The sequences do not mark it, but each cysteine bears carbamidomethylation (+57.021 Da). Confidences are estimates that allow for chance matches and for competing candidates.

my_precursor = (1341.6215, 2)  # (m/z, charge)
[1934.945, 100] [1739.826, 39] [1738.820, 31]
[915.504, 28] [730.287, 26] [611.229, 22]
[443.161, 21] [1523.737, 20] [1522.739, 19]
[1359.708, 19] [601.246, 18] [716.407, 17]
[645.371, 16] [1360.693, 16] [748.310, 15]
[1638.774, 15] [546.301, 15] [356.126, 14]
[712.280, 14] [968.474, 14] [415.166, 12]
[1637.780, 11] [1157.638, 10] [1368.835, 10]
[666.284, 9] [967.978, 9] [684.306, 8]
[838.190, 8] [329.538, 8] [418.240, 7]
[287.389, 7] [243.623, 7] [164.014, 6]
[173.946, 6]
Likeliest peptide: EPM[+15.9949]SWTPVTDYSDEIAQAVQTAAR (confidence 90%)
Modifications: oxidation on M3
Elemental formula: C115H176N30O42S
Precursor mass error: +0.2 ppm
Explained intensity: 75%
Organism: Ferrimicrobium acidiphilum
Order not fixed by the main ion series: E1-T6, P7-V8, S12-D13, E14-I15, A16-Q17, T21-R24
Matched peaks: 356.126 (b3-H2O) | 418.240 (y4) | 443.161 (b4-H2O) | 546.301 (y5) | 645.371 (y6) | 716.407 (y7) | 730.287 (b6-H2O) | 748.310 (b6) | 915.504 (y9) | 967.978 (y18²⁺) | 968.474 (y18²⁺+i) | 1157.638 (y11) | 1359.708 (y13) | 1522.739 (y14) | 1523.737 (y14+i) | 1637.780 (y15) | 1638.774 (y15+i) | 1738.820 (y16) | 1739.826 (y16+i) | 1934.945 (y18)

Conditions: The sample was taken from Ferrimicrobium acidiphilum DSM 19497. Conditions of this sample: strain: DSM 19497; material: cells. Proteolytic enzyme: trypsin. Fragmentation was carried out by HCD, with Orbitrap Fusion as the instrument.